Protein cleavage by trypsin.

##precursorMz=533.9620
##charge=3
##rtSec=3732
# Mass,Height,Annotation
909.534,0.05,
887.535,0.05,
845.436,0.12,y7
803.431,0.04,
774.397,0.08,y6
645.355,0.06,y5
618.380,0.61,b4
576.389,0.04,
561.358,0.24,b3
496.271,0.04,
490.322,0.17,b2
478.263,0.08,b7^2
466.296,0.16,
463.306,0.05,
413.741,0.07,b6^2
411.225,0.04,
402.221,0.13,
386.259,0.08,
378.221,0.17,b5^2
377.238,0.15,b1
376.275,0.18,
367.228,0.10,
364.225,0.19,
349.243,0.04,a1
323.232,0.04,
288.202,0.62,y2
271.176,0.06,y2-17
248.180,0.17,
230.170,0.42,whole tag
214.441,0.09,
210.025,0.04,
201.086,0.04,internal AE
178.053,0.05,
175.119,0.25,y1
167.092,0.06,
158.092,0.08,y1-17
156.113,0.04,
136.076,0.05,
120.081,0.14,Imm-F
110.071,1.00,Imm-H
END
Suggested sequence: [+229.1629]-FLAGHAEELDLR (confidence 0.99)
Calculated monoisotopic mass: 1598.8619 Da | Mass error: +1.4 ppm | Share of listed intensity explained: 73% | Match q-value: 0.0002 | Measured neutral mass: 1598.864 Da | Order not shown by the fragments: E8-D10